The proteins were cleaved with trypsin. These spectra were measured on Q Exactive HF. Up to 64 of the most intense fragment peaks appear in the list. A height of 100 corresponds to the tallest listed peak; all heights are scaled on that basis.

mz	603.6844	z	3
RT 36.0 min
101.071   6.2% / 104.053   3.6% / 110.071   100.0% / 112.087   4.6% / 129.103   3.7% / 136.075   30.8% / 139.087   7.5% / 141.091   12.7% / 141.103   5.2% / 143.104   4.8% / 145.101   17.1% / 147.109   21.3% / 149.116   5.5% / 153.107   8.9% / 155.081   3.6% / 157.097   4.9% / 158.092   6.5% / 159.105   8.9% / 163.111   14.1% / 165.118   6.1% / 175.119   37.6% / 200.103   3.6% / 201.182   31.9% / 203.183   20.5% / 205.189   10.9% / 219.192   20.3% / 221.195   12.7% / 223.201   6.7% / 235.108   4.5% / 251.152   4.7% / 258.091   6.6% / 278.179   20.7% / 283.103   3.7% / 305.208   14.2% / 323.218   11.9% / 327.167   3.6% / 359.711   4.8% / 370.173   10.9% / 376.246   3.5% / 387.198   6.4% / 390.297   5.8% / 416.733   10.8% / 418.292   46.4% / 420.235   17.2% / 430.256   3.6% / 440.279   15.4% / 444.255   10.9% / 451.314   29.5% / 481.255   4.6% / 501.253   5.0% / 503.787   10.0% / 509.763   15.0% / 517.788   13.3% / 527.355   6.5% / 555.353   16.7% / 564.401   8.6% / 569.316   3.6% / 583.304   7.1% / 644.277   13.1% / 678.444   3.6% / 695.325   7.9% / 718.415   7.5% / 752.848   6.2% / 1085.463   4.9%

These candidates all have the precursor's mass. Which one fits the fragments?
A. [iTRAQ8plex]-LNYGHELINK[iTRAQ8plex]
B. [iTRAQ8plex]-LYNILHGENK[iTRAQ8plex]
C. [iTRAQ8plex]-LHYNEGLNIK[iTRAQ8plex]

The answer is [iTRAQ8plex]-LHYNEGLNIK[iTRAQ8plex], option C. The b and y ion matches total 4 for A, 2 for B and 11 for C.

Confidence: firm
Identified fragments:
- 110.07: imm H
- 136.08: imm Y
- 278.18: b2++
- 305.21: cleaved tag
- 359.71: b3++
- 390.30: a1
- 416.73: b4++
- 418.29: b1
- 451.31: y1
- 481.26: b5++
- 501.25: b6-NH3++
- 509.76: b6++
- 527.36: a2
- 555.35: b2
- 564.40: y2
- 678.44: y3
- 718.42: b3